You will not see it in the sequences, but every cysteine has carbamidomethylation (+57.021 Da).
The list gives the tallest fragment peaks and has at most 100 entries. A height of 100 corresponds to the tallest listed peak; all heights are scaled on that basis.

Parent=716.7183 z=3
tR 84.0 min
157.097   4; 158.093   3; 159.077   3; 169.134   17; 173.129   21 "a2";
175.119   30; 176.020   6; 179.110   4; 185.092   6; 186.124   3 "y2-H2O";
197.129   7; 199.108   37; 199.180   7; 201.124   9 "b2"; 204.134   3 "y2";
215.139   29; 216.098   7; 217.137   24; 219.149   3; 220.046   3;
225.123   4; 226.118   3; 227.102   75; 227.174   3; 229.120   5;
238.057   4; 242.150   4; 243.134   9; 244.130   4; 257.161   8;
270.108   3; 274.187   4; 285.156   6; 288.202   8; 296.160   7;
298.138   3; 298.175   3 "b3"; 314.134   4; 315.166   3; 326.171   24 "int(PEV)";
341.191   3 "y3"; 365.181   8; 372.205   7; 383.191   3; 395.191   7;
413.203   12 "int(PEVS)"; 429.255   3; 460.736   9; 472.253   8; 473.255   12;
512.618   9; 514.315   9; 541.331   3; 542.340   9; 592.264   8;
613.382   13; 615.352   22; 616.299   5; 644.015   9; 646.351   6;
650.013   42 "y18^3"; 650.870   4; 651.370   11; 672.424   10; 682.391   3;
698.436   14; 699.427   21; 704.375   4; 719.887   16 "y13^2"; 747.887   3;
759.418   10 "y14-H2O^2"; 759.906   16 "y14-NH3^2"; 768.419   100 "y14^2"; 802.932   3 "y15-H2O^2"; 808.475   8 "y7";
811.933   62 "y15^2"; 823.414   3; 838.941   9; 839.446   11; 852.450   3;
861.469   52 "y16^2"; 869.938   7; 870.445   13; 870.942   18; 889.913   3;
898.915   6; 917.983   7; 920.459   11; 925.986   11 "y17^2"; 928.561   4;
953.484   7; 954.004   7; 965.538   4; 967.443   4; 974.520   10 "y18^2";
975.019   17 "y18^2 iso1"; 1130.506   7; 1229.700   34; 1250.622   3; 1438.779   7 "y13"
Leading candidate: SLPEVSPPSAFLDRPLTHGK
Confidence: highly likely
Modified residues: none; Precursor mass error: -2.1 ppm; Matched intensity: 37%; Protein match: Peptidase M16 C-terminal domain-containing protein (NEMVEDRAFT_v1g246739, A7SQB7); Residues: 813-832; Measured neutral mass: 2147.133 Da

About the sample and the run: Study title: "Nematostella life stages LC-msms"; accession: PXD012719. Sample from Nematostella vectensis. The digestion used trypsin. Run on Q Exactive, fragmented with HCD.